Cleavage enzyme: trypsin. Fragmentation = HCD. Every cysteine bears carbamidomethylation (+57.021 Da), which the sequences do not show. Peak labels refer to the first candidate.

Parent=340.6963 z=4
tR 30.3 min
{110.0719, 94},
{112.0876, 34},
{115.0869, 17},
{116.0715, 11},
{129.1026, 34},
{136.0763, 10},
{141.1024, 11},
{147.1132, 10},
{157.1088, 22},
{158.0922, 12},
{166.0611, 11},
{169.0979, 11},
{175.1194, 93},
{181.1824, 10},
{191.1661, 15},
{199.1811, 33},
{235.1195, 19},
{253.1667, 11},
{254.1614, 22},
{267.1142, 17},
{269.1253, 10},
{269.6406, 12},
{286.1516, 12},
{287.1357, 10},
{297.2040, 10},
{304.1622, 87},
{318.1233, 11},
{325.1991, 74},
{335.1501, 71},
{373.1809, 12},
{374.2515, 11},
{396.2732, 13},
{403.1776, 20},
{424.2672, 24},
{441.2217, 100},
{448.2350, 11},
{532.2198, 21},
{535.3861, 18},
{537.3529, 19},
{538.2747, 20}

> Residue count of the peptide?
11 residues.

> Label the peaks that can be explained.
175.1194 = y1 +R; 304.1622 = y2 +E; 441.2217 = y3 +H; 538.2747 = y4 +P; 269.6406 = y4(2+); 254.1614 = b2 +RP; 325.1991 = b3 +A; 424.2672 = b4 +V; 537.3529 = b5 +I; 157.1088 = y1-H2O; 158.0922 = y1-NH3; 286.1516 = y2-H2O; 287.1357 = y2-NH3; 297.2040 = a3; 396.2732 = a4; 141.1024 = internal PA-CO; 169.0979 = internal PA; 235.1195 = internal PH; 110.0719 = imm(H); 112.0876 = imm(R-NH3)

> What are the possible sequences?
- RPAVIREPHER (99%)

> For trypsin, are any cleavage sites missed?
Cleavage was missed after R6, for a total of 1.